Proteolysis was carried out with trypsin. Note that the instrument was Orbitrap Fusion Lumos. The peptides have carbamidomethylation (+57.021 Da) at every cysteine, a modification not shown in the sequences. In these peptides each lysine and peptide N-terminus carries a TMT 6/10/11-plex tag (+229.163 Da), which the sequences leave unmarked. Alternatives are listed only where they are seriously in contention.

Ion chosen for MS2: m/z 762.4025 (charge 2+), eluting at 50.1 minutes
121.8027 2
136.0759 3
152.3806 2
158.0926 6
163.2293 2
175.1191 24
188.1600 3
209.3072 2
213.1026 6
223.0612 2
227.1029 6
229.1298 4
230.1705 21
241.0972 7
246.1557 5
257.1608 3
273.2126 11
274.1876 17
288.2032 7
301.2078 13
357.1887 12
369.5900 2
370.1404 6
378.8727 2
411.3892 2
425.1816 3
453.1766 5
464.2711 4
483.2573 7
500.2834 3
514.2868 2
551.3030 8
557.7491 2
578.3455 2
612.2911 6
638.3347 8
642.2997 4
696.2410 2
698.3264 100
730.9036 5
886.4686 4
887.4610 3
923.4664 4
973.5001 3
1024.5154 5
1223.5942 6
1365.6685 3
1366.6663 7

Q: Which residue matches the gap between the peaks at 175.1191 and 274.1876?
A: Between the peaks lies a gap of 99.0685, matching valine (V), for which the residue mass is 99.0684.

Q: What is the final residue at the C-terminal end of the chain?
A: Residue: arginine (R).

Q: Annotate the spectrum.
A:
- y1, 175.1191
- y2, 274.1876
- y4, 500.2834
- y8, 886.4686
- y9, 973.5001
- y11, 1223.5942
- b1, 301.2078
- b2, 464.2711
- b3, 551.3030
- b4, 638.3347
- b7, 923.4664
- b8, 1024.5154
- y1-NH3, 158.0926
- y2-NH3, 257.1608
- y4-NH3, 483.2573
- a1, 273.2126
- Imm-Y, 136.0759
- cleaved tag, 230.1705

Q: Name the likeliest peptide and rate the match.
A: AYSSPSTTPEVR
Certainty: 0.99
Close rivals: none in contention

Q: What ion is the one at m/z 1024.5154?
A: The signal at m/z 1024.5154 corresponds to b8, namely the first 8 residues (AYSSPSTT), charge 1+.